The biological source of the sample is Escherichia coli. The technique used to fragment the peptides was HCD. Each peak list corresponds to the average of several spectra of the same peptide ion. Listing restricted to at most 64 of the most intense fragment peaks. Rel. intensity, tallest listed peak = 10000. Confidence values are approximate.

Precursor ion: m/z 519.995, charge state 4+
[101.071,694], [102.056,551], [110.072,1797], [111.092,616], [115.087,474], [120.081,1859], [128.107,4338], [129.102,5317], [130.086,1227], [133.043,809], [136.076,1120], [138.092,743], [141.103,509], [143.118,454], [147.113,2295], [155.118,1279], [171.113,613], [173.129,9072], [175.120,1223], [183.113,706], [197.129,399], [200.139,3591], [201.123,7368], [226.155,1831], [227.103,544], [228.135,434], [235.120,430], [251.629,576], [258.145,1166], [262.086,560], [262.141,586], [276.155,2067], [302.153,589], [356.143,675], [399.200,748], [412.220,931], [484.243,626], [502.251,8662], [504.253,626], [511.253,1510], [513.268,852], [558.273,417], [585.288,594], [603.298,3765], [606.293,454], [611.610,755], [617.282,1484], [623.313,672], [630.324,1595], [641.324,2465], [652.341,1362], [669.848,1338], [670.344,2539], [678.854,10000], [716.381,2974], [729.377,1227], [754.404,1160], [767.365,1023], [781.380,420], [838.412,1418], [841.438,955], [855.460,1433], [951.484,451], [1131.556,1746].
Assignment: NIC[Carbamidomethyl]EC[Carbamidomethyl]SKPHIAN[Deamidated]GPVHDK
Match probability: 90%
PTMs: carbamidomethylation on C3, carbamidomethylation on C5 and deamidation on N12 | Calculated monoisotopic mass: 2075.9517 Da | Share of listed intensity explained: 21% | From protein: Uncharacterized protein YjjI (yjjI, P37342) | Organism: Escherichia coli
Peak assignments:
102.056,immonium E
110.072,immonium H
129.102,y1-H2O
130.086,y1-NH3
133.043,immonium C(cam)
147.113,y1
200.139,a2
228.135,b2
262.141,y2
399.200,y3
617.282,y16+++
652.341,y6
767.365,y7
838.412,y8
951.484,y9